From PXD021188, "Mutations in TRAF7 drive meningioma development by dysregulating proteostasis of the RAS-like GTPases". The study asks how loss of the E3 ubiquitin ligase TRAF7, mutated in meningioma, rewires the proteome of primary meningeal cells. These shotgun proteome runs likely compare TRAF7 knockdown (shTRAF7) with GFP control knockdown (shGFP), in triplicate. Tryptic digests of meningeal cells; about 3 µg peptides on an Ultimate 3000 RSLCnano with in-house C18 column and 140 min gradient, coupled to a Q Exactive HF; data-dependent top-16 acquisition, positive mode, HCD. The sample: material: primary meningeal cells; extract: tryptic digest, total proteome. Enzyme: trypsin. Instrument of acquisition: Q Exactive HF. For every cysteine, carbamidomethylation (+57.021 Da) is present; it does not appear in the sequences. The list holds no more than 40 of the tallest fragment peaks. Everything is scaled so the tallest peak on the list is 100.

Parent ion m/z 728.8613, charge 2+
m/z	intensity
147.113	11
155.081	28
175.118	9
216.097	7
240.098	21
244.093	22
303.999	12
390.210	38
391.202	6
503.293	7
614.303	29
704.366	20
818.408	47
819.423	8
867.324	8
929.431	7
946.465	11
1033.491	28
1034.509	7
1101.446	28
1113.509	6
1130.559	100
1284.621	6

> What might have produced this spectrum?
ATGPPSQNSNIGTGR (prob. 99%)

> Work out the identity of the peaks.
155.081 b2-H2O
175.118 y1
216.097 internal SQ
390.210 y4
503.293 y5
614.303 y12²⁺
704.366 y7
818.408 y8
929.431 y9-NH3
946.465 y9
1033.491 y10
1113.509 y11-NH3
1130.559 y11
1284.621 y13

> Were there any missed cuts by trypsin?
No missed sites.

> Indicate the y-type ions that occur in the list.
y1, y4, y5, y7, y8, y9, y10, y11, y12 and y13.

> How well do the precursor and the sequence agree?
We calculate m/z 728.8606, so the error is +1.0 ppm.